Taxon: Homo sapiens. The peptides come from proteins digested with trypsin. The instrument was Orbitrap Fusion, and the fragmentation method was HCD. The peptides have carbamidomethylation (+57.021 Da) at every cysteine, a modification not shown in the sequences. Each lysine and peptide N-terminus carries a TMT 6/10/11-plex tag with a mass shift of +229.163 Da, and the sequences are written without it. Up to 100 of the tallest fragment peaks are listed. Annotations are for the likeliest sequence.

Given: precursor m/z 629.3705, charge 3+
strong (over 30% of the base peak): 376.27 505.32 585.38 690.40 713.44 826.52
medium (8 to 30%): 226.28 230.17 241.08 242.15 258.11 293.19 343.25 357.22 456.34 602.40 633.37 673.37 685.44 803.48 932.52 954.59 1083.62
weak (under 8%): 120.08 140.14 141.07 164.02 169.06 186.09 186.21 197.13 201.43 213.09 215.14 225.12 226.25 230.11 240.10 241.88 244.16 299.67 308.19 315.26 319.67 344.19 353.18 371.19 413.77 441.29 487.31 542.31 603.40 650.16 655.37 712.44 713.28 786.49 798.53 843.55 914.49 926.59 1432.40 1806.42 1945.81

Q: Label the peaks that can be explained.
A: 713.44 [b4]; 690.40 [y4]; 585.38 [b3]; 376.27 [y1]; 826.52 [b5]; 505.32 [y2]; 456.34 [b2]; 230.17 [tag ion]; 258.11 [internal-EQ]; 803.48 [y5]; 1083.62 [b7]; 343.25 [b1]; 954.59 [b6]; 633.37 [y3]; 673.37 [y4-17]; 685.44 [a4]; 932.52 [y6]; 242.15 [internal-QL]; 798.53 [a5]; 308.19 [y3-18(2+)]; 240.10 [internal-EQ-18]; 315.26 [a1]; 186.09 [internal-GQ]; 353.18 [internal-LEQ-18]; 230.11 [internal-EQ-28]; 487.31 [y2-18]; 371.19 [internal-LEQ]; 244.16 [y2-18(2+)]; 926.59 [a6]

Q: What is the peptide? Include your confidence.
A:
1. LLEQLQEIGQEK (very high)

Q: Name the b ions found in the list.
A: b1, b2, b3, b4, b5, b6 and b7.

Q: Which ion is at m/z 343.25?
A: It is b1 at m/z 343.25: the first residue (L), charge 1+.

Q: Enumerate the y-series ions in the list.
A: y1, y2, y3, y4, y5 and y6.

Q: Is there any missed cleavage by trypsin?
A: No.